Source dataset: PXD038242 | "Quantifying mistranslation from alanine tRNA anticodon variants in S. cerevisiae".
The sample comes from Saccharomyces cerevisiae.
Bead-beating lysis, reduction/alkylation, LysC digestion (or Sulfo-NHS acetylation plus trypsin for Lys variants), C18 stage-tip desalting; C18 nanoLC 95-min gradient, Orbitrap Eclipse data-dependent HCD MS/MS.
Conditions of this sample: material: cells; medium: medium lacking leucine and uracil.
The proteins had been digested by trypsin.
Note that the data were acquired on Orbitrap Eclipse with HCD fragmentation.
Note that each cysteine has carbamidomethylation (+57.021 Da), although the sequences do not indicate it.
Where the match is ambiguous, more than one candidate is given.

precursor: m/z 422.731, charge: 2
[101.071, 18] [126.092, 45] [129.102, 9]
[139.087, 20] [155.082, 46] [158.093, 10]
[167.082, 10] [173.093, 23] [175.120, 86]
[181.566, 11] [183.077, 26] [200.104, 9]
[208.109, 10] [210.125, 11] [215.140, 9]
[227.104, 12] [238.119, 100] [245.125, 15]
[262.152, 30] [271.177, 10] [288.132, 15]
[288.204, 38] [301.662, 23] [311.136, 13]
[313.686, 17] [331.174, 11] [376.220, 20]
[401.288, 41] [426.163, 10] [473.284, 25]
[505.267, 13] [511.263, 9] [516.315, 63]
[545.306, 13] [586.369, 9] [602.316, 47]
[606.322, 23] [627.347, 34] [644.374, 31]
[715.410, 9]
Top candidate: EAQDLIR (very high, 99%)
Mods: none | Intensity explained: 45% | Cleavages seen: 6 of 6 | Protein: Serine/threonine-protein kinase GIN4 (GIN4, Q12263) | Organism: Saccharomyces cerevisiae | Precursor neutral mass: 843.447 Da | Stretches of unproven order: none
Explained peaks: 175.12: y1, 288.20: y2, 401.29: y3, 516.32: y4, 644.37: y5, 715.41: y6, 158.09: y1-NH3, 271.18: y2-NH3, 627.35: y5-NH3, 313.69: y5-H2O²⁺, 183.08: b2-H2O, 311.14: b3-H2O, 426.16: b4-H2O, 173.09: a2, 200.10: AQ internal, 101.07: imm(Q)